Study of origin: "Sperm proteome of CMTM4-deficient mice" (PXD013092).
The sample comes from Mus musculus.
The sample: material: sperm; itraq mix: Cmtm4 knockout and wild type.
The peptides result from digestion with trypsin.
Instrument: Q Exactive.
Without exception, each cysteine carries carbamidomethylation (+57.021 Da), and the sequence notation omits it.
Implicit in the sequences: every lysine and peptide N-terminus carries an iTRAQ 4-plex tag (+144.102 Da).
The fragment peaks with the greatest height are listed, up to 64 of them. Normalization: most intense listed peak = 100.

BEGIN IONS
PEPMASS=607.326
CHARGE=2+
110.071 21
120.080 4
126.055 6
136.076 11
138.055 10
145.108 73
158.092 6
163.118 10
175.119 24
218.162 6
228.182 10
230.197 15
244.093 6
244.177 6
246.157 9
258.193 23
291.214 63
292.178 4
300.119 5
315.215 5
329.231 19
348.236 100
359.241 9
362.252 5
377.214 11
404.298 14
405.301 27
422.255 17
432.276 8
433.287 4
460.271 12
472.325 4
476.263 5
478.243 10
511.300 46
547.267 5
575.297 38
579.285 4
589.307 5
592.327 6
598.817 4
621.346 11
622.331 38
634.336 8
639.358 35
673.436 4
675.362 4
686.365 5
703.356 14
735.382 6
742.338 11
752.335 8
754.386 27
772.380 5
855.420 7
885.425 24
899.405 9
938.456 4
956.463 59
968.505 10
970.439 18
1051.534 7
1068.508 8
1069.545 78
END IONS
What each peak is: 291.214 y1 +K, 348.236 y2 +G, 511.300 y3 +Y, 639.358 y4 +Q, 754.386 y5 +D, 885.425 y6 +M, 956.463 y7 +A, 258.193 b1 +I, 329.231 b2 +A, 460.271 b3 +M, 575.297 b4 +D, 703.356 b5 +Q, 621.346 y4-H2O, 622.331 y4-NH3, 938.456 y7-H2O, 230.197 a1, 432.276 a3, 675.362 a5, 598.817 prec-NH3++, 244.093 internal-DQ, 136.076 imm. Y, 145.108 tag ion
Assignment: IAMDQYGK (very high)
Formula: C48[13C]6H88N12[15N]2O15S
Calculated mass: 1212.6416 Da
Share of listed intensity explained: 59%
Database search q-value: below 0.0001
From protein: DnaJ heat shock protein family (Hsp40) member C13 (Dnajc13, D4AFX7)
Position in protein: 686-693
Order taken from the database: none